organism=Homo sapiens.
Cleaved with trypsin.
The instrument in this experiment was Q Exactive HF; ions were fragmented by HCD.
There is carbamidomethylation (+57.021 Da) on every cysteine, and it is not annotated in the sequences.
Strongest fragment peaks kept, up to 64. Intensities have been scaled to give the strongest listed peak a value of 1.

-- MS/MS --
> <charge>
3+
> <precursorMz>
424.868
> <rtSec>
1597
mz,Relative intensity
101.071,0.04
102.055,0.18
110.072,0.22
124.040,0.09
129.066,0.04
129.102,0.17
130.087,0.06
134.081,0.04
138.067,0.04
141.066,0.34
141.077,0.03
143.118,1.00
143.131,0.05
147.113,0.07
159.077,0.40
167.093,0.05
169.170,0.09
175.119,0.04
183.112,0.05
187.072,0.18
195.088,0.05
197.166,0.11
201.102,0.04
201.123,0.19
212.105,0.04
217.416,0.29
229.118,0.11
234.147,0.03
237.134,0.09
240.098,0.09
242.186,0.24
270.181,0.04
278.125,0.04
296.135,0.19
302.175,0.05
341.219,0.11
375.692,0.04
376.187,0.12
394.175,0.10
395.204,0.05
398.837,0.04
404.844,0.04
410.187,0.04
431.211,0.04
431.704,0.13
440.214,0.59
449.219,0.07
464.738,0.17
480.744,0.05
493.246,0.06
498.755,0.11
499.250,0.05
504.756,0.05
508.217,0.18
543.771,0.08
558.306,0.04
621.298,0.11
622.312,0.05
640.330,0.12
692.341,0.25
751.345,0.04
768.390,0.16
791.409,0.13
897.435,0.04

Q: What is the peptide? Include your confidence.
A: GETGHVAINCSK
Posterior probability: 90%

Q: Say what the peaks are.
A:
| m/z | ion |
|---|---|
| 147.113 | y1 |
| 234.147 | y2 |
| 394.175 | y3 |
| 508.217 | y4 |
| 621.298 | y5 |
| 692.341 | y6 |
| 791.409 | y7 |
| 464.738 | y8 2+ |
| 493.246 | y9 2+ |
| 543.771 | y10 2+ |
| 187.072 | b2 |
| 440.214 | b9 2+ |
| 129.102 | y1-H2O |
| 130.087 | y1-NH3 |
| 431.211 | b9-H2O 2+ |
| 431.704 | b9-NH3 2+ |
| 159.077 | a2 |
| 278.125 | internal-TGH-H2O |
| 296.135 | internal-TGH |
| 395.204 | internal-TGHV |
| 102.055 | Imm-E |
| 110.072 | Imm-H |

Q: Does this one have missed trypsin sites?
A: There are none.

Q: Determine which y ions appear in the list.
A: y1, y2, y3, y4, y5, y6, y7, y8, y9 and y10.